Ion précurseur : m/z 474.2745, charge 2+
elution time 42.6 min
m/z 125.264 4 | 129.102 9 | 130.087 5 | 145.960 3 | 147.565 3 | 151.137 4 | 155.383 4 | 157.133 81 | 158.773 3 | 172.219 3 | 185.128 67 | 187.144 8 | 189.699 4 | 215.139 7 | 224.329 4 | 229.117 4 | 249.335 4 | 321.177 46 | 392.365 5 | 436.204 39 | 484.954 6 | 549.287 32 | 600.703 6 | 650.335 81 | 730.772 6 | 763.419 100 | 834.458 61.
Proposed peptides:
1) IALTLDSSK (99%)
Mods: none
Share of listed intensity explained: 90%
Backbone bonds with an ion: 6 of 8
From protein: 30S ribosomal protein S1 (THSYN_06825, A0A2K8U535)
Species: Candidatus Thiodictyon
Neutral mass: 946.534 Da
Residues whose order the peaks leave open: S7-K9
Identified fragments: 129.102 y1-H2O; 130.087 y1-NH3; 157.133 a2; 185.128 b2; 187.144 int LT-CO; 215.139 int LT; 229.117 int LD; 321.177 y3; 436.204 y4; 549.287 y5; 650.335 y6; 763.419 y7; 834.458 y8

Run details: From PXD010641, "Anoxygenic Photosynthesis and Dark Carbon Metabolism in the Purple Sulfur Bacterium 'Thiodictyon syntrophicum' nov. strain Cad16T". Sample origin: Candidatus Thiodictyon syntrophicum str. Cad16. Conditions of this sample: strain: Cad16T; genome: GCA_002813775.1; material: cells from in situ dialysis bag culture; medium: autotrophic Pfennig's medium II; setting: Lake Cadagno chemocline, in situ. The proteins had been digested by trypsin. Note that the data were acquired on Q Exactive with HCD fragmentation.